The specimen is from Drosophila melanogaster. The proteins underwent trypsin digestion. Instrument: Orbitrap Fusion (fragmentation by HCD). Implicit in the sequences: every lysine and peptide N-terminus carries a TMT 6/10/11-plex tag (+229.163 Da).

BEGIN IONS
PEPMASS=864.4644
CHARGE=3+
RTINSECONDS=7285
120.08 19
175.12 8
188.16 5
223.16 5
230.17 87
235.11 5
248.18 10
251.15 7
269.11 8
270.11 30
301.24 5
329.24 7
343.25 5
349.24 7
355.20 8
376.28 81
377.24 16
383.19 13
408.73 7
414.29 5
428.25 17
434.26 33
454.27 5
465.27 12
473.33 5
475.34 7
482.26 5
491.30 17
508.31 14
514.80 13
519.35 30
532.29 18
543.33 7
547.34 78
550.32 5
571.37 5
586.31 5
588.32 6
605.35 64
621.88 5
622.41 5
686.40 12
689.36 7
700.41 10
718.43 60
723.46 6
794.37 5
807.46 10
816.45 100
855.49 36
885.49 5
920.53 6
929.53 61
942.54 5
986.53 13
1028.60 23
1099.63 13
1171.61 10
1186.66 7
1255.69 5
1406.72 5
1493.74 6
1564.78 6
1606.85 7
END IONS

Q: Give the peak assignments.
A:
- 376.28: y1+ +K
- 491.30: y2+ +D
- 605.35: y3+ +N
- 718.43: y4+ +L
- 855.49: y5+ +H
- 428.25: y5++
- 986.53: y6+ +M
- 1171.61: y8+ +GQ
- 586.31: y8++
- 377.24: b1+ +F
- 434.26: b2+ +G
- 547.34: b3+ +L
- 816.45: b6+ +PGD
- 929.53: b7+ +L
- 1028.60: b8+ +V
- 1099.63: b9+ +A
- 1186.66: b10+ +S
- 588.32: y3-NH3+
- 1255.69: b11-H2O+
- 349.24: a1+
- 519.35: a3+
- 223.16: int(HL-CO)
- 235.11: int(SF)
- 251.15: int(HL)
- 269.11: int(MH)
- 270.11: int(PGD)
- 383.19: int(LPGD)
- 482.26: int(PGDLV)
- 120.08: F immonium
- 230.17: cleaved tag

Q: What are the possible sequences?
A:
- FGLPGDLVASSFGQMHLNDK (99%)